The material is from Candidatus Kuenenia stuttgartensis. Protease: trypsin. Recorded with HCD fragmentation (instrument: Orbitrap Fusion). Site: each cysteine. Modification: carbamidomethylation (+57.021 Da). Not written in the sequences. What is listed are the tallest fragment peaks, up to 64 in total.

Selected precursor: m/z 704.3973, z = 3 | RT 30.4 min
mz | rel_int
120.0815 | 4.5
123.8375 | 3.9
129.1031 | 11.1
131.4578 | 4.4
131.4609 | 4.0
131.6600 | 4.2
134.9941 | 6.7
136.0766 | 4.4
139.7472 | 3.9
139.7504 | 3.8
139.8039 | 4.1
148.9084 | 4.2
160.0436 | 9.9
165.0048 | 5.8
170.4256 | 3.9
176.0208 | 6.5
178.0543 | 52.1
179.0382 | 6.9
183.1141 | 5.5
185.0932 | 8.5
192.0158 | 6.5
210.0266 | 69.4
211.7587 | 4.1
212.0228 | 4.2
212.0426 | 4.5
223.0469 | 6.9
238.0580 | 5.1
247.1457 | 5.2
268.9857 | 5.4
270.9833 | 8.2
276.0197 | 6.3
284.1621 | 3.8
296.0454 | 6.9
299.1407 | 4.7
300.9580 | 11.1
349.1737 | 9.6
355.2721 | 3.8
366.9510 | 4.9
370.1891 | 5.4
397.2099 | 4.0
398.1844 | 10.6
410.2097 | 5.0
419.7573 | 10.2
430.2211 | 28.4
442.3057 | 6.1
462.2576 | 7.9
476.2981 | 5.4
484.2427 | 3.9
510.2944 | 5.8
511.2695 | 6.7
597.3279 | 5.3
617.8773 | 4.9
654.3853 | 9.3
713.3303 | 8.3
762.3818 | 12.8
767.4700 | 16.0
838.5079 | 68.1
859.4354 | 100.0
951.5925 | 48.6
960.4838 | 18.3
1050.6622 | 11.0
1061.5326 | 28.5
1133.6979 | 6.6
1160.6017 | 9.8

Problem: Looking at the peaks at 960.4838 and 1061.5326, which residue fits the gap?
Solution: Peak-to-peak difference 101.0488; matches threonine (T), residue mass 101.0477.

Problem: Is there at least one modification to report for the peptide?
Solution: None.

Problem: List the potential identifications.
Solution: KLLSPDIAIVTTPGGWISDK, confident, 99%

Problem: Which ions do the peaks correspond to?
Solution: 349.17 -> y3, 462.26 -> y4, 762.38 -> y7, 859.44 -> y8, 430.22 -> y8^2, 960.48 -> y9, 1061.53 -> y10, 1160.60 -> y11, 355.27 -> b3, 442.31 -> b4, 654.39 -> b6, 767.47 -> b7, 838.51 -> b8, 419.76 -> b8^2, 951.59 -> b9, 476.30 -> b9^2, 1050.66 -> b10, 129.10 -> y1-H2O, 1133.70 -> b11-H2O, 617.88 -> b12-H2O^2, 185.09 -> int SP, 397.21 -> int PDIA, 398.18 -> int PGGW, 510.29 -> int PDIAI, 511.27 -> int PGGWI

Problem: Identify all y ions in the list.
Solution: y3, y4, y7, y8, y9, y10 and y11.